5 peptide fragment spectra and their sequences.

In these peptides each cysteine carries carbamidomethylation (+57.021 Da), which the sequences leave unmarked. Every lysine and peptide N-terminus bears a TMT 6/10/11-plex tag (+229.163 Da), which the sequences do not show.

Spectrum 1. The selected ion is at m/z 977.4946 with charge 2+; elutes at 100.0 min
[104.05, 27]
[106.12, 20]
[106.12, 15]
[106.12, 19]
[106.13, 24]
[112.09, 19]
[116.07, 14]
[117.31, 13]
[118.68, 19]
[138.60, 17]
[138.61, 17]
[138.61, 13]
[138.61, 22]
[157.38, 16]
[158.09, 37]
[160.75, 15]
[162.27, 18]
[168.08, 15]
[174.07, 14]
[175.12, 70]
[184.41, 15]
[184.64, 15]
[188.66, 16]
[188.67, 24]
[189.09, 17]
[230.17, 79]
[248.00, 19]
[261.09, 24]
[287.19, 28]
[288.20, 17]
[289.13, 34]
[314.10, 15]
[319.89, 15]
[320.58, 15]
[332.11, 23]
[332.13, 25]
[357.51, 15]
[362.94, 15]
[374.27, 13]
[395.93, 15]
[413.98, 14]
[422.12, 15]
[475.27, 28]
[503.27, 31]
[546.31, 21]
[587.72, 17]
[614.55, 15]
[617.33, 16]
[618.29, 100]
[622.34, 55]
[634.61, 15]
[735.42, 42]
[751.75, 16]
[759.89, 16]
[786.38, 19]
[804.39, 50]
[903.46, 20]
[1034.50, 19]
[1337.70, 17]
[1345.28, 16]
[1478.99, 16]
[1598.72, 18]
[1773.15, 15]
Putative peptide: GSEDVSVMEAITSLMR [fairly confident, 90%]
PTMs: only the fixed ones
Formula: C78[13C]4H141N20[15N]O29S2
Taxon: Drosophila melanogaster
Residues the ladder does not order: S2-E3, V5-S6, E9-M15
Ions assigned:
[104.05, 27] [imm(M)]
[106.12, 20] [n/a]
[106.12, 15] [n/a]
[106.12, 19] [n/a]
[106.13, 24] [n/a]
[112.09, 19] [imm(R-NH3)]
[116.07, 14] [n/a]
[117.31, 13] [n/a]
[118.68, 19] [n/a]
[138.60, 17] [n/a]
[138.61, 17] [n/a]
[138.61, 13] [n/a]
[138.61, 22] [n/a]
[157.38, 16] [n/a]
[158.09, 37] [y1-NH3]
[160.75, 15] [n/a]
[162.27, 18] [n/a]
[168.08, 15] [n/a]
[174.07, 14] [n/a]
[175.12, 70] [y1]
[184.41, 15] [n/a]
[184.64, 15] [n/a]
[188.66, 16] [n/a]
[188.67, 24] [n/a]
[189.09, 17] [n/a]
[230.17, 79] [intact tag]
[248.00, 19] [n/a]
[261.09, 24] [n/a]
[287.19, 28] [b1]
[288.20, 17] [n/a]
[289.13, 34] [y2-NH3]
[314.10, 15] [internal-SED-H2O]
[319.89, 15] [n/a]
[320.58, 15] [n/a]
[332.11, 23] [internal-SED]
[332.13, 25] [internal-MEA]
[357.51, 15] [n/a]
[362.94, 15] [n/a]
[374.27, 13] [n/a]
[395.93, 15] [n/a]
[413.98, 14] [n/a]
[422.12, 15] [n/a]
[475.27, 28] [a3]
[503.27, 31] [b3]
[546.31, 21] [n/a]
[587.72, 17] [n/a]
[614.55, 15] [n/a]
[617.33, 16] [n/a]
[618.29, 100] [b4]
[622.34, 55] [n/a]
[634.61, 15] [n/a]
[735.42, 42] [n/a]
[751.75, 16] [n/a]
[759.89, 16] [n/a]
[786.38, 19] [b6-H2O]
[804.39, 50] [b6]
[903.46, 20] [b7]
[1034.50, 19] [b8]
[1337.70, 17] [n/a]
[1345.28, 16] [n/a]
[1478.99, 16] [n/a]
[1598.72, 18] [n/a]
[1773.15, 15] [n/a]

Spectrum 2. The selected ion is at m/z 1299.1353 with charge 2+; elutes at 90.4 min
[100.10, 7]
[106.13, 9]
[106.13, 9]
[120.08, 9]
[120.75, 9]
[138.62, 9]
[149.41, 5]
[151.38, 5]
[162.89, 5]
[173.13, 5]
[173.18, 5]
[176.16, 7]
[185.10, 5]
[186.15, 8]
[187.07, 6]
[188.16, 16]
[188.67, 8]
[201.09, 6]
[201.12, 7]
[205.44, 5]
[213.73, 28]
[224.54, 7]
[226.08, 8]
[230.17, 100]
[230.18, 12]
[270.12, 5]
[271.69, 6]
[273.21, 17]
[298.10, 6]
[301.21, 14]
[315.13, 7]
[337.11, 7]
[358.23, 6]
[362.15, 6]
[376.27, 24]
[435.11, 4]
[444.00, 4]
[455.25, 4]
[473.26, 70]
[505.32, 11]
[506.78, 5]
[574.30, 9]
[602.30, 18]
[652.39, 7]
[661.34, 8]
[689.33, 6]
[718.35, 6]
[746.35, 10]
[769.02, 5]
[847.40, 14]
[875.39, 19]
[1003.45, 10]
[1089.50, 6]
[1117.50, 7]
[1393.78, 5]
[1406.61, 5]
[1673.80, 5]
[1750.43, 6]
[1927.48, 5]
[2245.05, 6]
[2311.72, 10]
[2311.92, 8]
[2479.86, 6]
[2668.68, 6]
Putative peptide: AGDESGEQNAEADIESLFEK [confident, 99%]
PTMs: only the fixed ones
Formula: C104[13C]8H175N25[15N]2O43
Taxon: Drosophila melanogaster
Residues the ladder does not order: A10-L17
Ions assigned:
[100.10, 7] [n/a]
[106.13, 9] [n/a]
[106.13, 9] [n/a]
[120.08, 9] [imm(F)]
[120.75, 9] [n/a]
[138.62, 9] [n/a]
[149.41, 5] [n/a]
[151.38, 5] [n/a]
[162.89, 5] [n/a]
[173.13, 5] [n/a]
[173.18, 5] [n/a]
[176.16, 7] [n/a]
[185.10, 5] [n/a]
[186.15, 8] [n/a]
[187.07, 6] [n/a]
[188.16, 16] [n/a]
[188.67, 8] [n/a]
[201.09, 6] [n/a]
[201.12, 7] [n/a]
[205.44, 5] [n/a]
[213.73, 28] [n/a]
[224.54, 7] [n/a]
[226.08, 8] [n/a]
[230.17, 100] [intact tag]
[230.18, 12] [n/a]
[270.12, 5] [n/a]
[271.69, 6] [n/a]
[273.21, 17] [a1]
[298.10, 6] [n/a]
[301.21, 14] [b1]
[315.13, 7] [internal-GEQ]
[337.11, 7] [n/a]
[358.23, 6] [b2]
[362.15, 6] [n/a]
[376.27, 24] [y1]
[435.11, 4] [n/a]
[444.00, 4] [n/a]
[455.25, 4] [n/a]
[473.26, 70] [b3]
[505.32, 11] [y2]
[506.78, 5] [n/a]
[574.30, 9] [a4]
[602.30, 18] [b4]
[652.39, 7] [y3]
[661.34, 8] [a5]
[689.33, 6] [b5]
[718.35, 6] [a6]
[746.35, 10] [b6]
[769.02, 5] [n/a]
[847.40, 14] [a7]
[875.39, 19] [b7]
[1003.45, 10] [b8]
[1089.50, 6] [a9]
[1117.50, 7] [b9]
[1393.78, 5] [n/a]
[1406.61, 5] [n/a]
[1673.80, 5] [n/a]
[1750.43, 6] [n/a]
[1927.48, 5] [n/a]
[2245.05, 6] [n/a]
[2311.72, 10] [n/a]
[2311.92, 8] [n/a]
[2479.86, 6] [n/a]
[2668.68, 6] [n/a]

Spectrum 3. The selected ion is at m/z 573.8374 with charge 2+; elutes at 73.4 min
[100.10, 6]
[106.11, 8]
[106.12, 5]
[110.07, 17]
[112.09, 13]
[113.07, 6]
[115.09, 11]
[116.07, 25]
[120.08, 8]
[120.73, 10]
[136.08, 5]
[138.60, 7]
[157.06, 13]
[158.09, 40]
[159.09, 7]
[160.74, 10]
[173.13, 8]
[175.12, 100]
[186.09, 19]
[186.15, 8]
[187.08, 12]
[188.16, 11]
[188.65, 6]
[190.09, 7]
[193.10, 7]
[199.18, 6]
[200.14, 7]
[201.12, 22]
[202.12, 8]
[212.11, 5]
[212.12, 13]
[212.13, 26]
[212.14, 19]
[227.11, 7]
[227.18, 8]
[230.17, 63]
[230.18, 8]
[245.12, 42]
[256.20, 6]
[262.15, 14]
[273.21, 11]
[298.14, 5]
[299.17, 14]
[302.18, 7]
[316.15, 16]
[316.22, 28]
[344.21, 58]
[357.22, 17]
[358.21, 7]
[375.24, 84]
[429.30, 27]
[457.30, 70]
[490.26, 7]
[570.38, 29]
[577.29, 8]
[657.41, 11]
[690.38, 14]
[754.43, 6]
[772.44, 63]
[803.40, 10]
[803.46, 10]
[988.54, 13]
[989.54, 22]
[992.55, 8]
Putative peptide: NLISDISR [confident, 99%]
PTMs: only the fixed ones
Formula: C46[13C]4H88N13[15N]O16
Residues the ladder does not order: none
Ions assigned:
[100.10, 6] [n/a]
[106.11, 8] [n/a]
[106.12, 5] [n/a]
[110.07, 17] [n/a]
[112.09, 13] [imm(R-NH3)]
[113.07, 6] [n/a]
[115.09, 11] [n/a]
[116.07, 25] [n/a]
[120.08, 8] [n/a]
[120.73, 10] [n/a]
[136.08, 5] [n/a]
[138.60, 7] [n/a]
[157.06, 13] [n/a]
[158.09, 40] [y1-NH3]
[159.09, 7] [n/a]
[160.74, 10] [n/a]
[173.13, 8] [internal-IS-CO]
[175.12, 100] [y1]
[186.09, 19] [n/a]
[186.15, 8] [n/a]
[187.08, 12] [n/a]
[188.16, 11] [n/a]
[188.65, 6] [n/a]
[190.09, 7] [n/a]
[193.10, 7] [n/a]
[199.18, 6] [internal-LI-CO]
[200.14, 7] [n/a]
[201.12, 22] [internal-IS]
[202.12, 8] [n/a]
[212.11, 5] [n/a]
[212.12, 13] [n/a]
[212.13, 26] [n/a]
[212.14, 19] [n/a]
[227.11, 7] [n/a]
[227.18, 8] [internal-LI]
[230.17, 63] [intact tag]
[230.18, 8] [n/a]
[245.12, 42] [y2-NH3]
[256.20, 6] [n/a]
[262.15, 14] [y2]
[273.21, 11] [n/a]
[298.14, 5] [internal-ISD-H2O]
[299.17, 14] [n/a]
[302.18, 7] [n/a]
[316.15, 16] [internal-ISD]
[316.22, 28] [a1]
[344.21, 58] [b1]
[357.22, 17] [y3-H2O]
[358.21, 7] [y3-NH3]
[375.24, 84] [y3]
[429.30, 27] [a2]
[457.30, 70] [b2]
[490.26, 7] [y4]
[570.38, 29] [b3]
[577.29, 8] [y5]
[657.41, 11] [b4]
[690.38, 14] [y6]
[754.43, 6] [b5-H2O]
[772.44, 63] [b5]
[803.40, 10] [n/a]
[803.46, 10] [y7]
[988.54, 13] [n/a]
[989.54, 22] [n/a]
[992.55, 8] [n/a]

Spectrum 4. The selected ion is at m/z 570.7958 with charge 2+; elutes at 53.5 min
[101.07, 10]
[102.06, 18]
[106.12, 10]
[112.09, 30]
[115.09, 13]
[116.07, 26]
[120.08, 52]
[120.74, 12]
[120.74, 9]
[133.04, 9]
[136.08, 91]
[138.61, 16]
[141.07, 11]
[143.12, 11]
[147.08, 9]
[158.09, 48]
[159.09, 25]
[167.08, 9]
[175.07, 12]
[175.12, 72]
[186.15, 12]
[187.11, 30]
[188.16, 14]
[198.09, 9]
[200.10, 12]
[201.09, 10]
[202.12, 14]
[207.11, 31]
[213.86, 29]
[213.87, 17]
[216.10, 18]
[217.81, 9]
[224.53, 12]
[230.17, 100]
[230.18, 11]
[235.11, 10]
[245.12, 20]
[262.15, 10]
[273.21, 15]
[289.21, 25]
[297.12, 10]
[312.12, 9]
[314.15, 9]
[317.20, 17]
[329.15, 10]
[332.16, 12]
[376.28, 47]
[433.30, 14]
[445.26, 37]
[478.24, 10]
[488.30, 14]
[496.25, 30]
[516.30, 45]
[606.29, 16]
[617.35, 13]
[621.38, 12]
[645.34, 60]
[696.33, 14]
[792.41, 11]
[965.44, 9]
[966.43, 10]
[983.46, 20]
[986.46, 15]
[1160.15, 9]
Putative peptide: SQAEFSSR [confident, 99%]
PTMs: only the fixed ones
Formula: C45[13C]4H78N13[15N]O17
Taxon: Drosophila melanogaster
Residues the ladder does not order: none
Ions assigned:
[101.07, 10] [imm(Q)]
[102.06, 18] [imm(E)]
[106.12, 10] [n/a]
[112.09, 30] [imm(R-NH3)]
[115.09, 13] [n/a]
[116.07, 26] [n/a]
[120.08, 52] [imm(F)]
[120.74, 12] [n/a]
[120.74, 9] [n/a]
[133.04, 9] [n/a]
[136.08, 91] [n/a]
[138.61, 16] [n/a]
[141.07, 11] [n/a]
[143.12, 11] [n/a]
[147.08, 9] [n/a]
[158.09, 48] [y1-NH3]
[159.09, 25] [n/a]
[167.08, 9] [n/a]
[175.07, 12] [n/a]
[175.12, 72] [y1]
[186.15, 12] [n/a]
[187.11, 30] [n/a]
[188.16, 14] [n/a]
[198.09, 9] [n/a]
[200.10, 12] [n/a]
[201.09, 10] [n/a]
[202.12, 14] [n/a]
[207.11, 31] [n/a]
[213.86, 29] [n/a]
[213.87, 17] [n/a]
[216.10, 18] [n/a]
[217.81, 9] [n/a]
[224.53, 12] [n/a]
[230.17, 100] [intact tag]
[230.18, 11] [n/a]
[235.11, 10] [n/a]
[245.12, 20] [y2-NH3]
[262.15, 10] [y2]
[273.21, 15] [n/a]
[289.21, 25] [a1]
[297.12, 10] [n/a]
[312.12, 9] [n/a]
[314.15, 9] [n/a]
[317.20, 17] [b1]
[329.15, 10] [internal-QAE]
[332.16, 12] [y3-NH3]
[376.28, 47] [n/a]
[433.30, 14] [n/a]
[445.26, 37] [b2]
[478.24, 10] [y4-H2O]
[488.30, 14] [a3]
[496.25, 30] [y4]
[516.30, 45] [b3]
[606.29, 16] [n/a]
[617.35, 13] [a4]
[621.38, 12] [n/a]
[645.34, 60] [b4]
[696.33, 14] [y6]
[792.41, 11] [b5]
[965.44, 9] [n/a]
[966.43, 10] [n/a]
[983.46, 20] [n/a]
[986.46, 15] [n/a]
[1160.15, 9] [n/a]

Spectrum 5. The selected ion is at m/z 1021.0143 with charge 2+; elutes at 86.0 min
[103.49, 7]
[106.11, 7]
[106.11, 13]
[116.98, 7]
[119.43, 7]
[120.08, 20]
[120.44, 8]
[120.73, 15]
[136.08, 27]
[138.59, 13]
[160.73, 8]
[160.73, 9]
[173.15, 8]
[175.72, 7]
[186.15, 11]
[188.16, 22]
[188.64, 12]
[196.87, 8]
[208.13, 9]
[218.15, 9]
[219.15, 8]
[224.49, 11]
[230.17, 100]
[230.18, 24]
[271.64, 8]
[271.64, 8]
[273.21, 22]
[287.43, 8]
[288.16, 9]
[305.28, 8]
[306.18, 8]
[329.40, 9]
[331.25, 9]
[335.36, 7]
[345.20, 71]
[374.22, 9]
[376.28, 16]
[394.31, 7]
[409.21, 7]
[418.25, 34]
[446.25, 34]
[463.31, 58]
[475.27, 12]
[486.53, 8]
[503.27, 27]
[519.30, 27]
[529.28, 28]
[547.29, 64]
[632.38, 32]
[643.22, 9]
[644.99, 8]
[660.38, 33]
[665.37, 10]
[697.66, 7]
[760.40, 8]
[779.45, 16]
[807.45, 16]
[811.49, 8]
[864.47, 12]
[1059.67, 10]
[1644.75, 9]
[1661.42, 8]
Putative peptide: DTTLFGYFSDSDSK [confident, 99%]
PTMs: only the fixed ones
Formula: C86[13C]8H139N17[15N]2O31
Residues the ladder does not order: Y7-D10, S11-D12
Ions assigned:
[103.49, 7] [n/a]
[106.11, 7] [n/a]
[106.11, 13] [n/a]
[116.98, 7] [n/a]
[119.43, 7] [n/a]
[120.08, 20] [imm(F)]
[120.44, 8] [n/a]
[120.73, 15] [n/a]
[136.08, 27] [imm(Y)]
[138.59, 13] [n/a]
[160.73, 8] [n/a]
[160.73, 9] [n/a]
[173.15, 8] [n/a]
[175.72, 7] [n/a]
[186.15, 11] [n/a]
[188.16, 22] [n/a]
[188.64, 12] [n/a]
[196.87, 8] [n/a]
[208.13, 9] [n/a]
[218.15, 9] [n/a]
[219.15, 8] [n/a]
[224.49, 11] [n/a]
[230.17, 100] [intact tag]
[230.18, 24] [n/a]
[271.64, 8] [n/a]
[271.64, 8] [n/a]
[273.21, 22] [n/a]
[287.43, 8] [n/a]
[288.16, 9] [n/a]
[305.28, 8] [n/a]
[306.18, 8] [n/a]
[329.40, 9] [n/a]
[331.25, 9] [n/a]
[335.36, 7] [n/a]
[345.20, 71] [b1]
[374.22, 9] [n/a]
[376.28, 16] [y1]
[394.31, 7] [n/a]
[409.21, 7] [n/a]
[418.25, 34] [a2]
[446.25, 34] [b2]
[463.31, 58] [y2]
[475.27, 12] [n/a]
[486.53, 8] [n/a]
[503.27, 27] [n/a]
[519.30, 27] [a3]
[529.28, 28] [b3-H2O]
[547.29, 64] [b3]
[632.38, 32] [a4]
[643.22, 9] [n/a]
[644.99, 8] [n/a]
[660.38, 33] [b4]
[665.37, 10] [y4]
[697.66, 7] [n/a]
[760.40, 8] [n/a]
[779.45, 16] [a5]
[807.45, 16] [b5]
[811.49, 8] [n/a]
[864.47, 12] [b6]
[1059.67, 10] [n/a]
[1644.75, 9] [n/a]
[1661.42, 8] [n/a]

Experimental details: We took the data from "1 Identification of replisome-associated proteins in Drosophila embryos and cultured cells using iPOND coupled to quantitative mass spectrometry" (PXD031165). Species: Drosophila melanogaster. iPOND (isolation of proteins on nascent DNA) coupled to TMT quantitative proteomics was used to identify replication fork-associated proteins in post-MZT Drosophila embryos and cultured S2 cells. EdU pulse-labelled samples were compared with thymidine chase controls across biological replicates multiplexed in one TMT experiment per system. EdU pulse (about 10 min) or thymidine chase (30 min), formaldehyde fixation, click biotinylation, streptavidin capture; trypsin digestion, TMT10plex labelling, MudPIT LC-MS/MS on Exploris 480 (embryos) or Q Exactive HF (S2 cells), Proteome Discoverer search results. The protein sample was treated with trypsin for digestion. Frag. method: HCD.